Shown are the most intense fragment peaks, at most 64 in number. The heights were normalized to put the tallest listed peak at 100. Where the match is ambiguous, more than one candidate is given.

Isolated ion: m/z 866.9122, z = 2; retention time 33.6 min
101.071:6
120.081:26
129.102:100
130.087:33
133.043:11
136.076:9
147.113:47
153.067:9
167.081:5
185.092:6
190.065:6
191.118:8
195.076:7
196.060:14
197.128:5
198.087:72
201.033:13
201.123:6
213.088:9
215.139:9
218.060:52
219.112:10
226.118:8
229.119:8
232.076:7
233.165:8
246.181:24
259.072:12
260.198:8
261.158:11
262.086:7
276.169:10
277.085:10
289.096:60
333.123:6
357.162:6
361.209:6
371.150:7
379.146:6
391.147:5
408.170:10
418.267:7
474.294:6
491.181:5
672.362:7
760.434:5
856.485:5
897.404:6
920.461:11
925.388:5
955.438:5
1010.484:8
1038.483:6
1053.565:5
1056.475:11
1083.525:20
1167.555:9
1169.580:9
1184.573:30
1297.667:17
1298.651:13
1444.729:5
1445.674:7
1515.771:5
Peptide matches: {"GC[+57.0215]AFLTYC[+57.0215]ARDSAIK": 0.99}
Modifications: carbamidomethylation on C2 and carbamidomethylation on C8; Monoisotopic mass: 1731.8073 Da; Bonds covered: 10 of 14; Order not fixed by the main ion series: G1-C2, A9-D11, S12-A13
Marked peaks: y1 = 147.113, y2 = 260.198, y4 = 418.267, y7 = 760.434, y8 = 920.461, y9 = 1083.525, y10 = 1184.573, y11 = 1297.667, y12 = 1444.729, y13 = 1515.771, b2 = 218.060, b3 = 289.096, y1-H2O = 129.102, y1-NH3 = 130.087, y6-NH3 = 672.362, y10-NH3 = 1167.555, a2 = 190.065, int. AF-CO = 191.118, int. LT-H2O = 197.128, int. LT = 215.139, int. AF = 219.112, int. C[+57.0215]A = 232.076, int. C[+57.0215]AF = 379.146, imm F = 120.081, imm C(cam) = 133.043, imm Y = 136.076

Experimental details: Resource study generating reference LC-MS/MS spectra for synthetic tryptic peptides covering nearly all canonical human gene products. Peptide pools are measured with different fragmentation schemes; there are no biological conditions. Experimental condition: run type: standard. MS/MS fragmentation: HCD. The peptides are synthetic standards.